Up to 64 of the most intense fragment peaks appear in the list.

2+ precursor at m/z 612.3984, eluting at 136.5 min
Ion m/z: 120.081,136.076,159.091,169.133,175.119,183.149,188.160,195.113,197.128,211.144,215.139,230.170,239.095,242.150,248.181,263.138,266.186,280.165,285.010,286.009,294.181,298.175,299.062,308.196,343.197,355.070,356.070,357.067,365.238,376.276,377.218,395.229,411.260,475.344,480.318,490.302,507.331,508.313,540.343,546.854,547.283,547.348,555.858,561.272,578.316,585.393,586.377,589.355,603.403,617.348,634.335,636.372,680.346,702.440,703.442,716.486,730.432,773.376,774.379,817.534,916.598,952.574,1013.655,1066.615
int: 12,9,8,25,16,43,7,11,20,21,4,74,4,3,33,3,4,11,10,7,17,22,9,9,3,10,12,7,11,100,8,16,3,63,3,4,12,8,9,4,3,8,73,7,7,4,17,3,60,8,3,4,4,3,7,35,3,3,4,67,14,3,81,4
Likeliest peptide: LPPVTLQVK[TMT6plex]
Chance of being right: 0.99
PTMs: a TMT 6/10/11-plex tag on K9
Formula: C55[13C]4H103N12[15N]O14
Precursor mass error: -2.4 ppm
Explained intensity: 78%
Backbone bonds with an ion: 8 of 8
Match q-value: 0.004
Organism: Homo sapiens
Order not shown by the fragments: none
Ions assigned:
| m/z | ion |
|---|---|
| 169.13 | int PV-28 |
| 183.15 | a2 |
| 195.11 | int PP |
| 197.13 | int PV |
| 211.14 | b2 |
| 215.14 | int TL |
| 230.17 | whole tag |
| 242.15 | int LQ |
| 280.17 | int PVT-18 |
| 294.18 | int PPV |
| 298.18 | int PVT |
| 308.20 | b3 |
| 343.20 | int TLQ |
| 376.28 | y1 |
| 395.23 | int PPVT |
| 411.26 | int PVTL |
| 475.34 | y2 |
| 480.32 | a5 |
| 490.30 | b5-18 |
| 507.33 | y7(2+) |
| 508.31 | b5 |
| 546.85 | y8-18(2+) |
| 547.35 | y8-17(2+) |
| 555.86 | y8(2+) |
| 585.39 | y3-18 |
| 586.38 | y3-17 |
| 603.40 | y3 |
| 636.37 | int PPVTLQ |
| 716.49 | y4 |
| 817.53 | y5 |
| 916.60 | y6 |
| 1013.66 | y7 |

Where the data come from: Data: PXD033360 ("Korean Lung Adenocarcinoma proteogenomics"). The specimen is from Homo sapiens. Recorded for this sample: material: lung tissue; clinical group: never-smoker lung adenocarcinoma without EGFR or ALK alteration; extract: tryptic peptides, high-pH reversed-phase fraction, global proteome; fraction: 8. Peptides were produced with trypsin as the protease. Mass spectrometer Q Exactive, fragmentation HCD.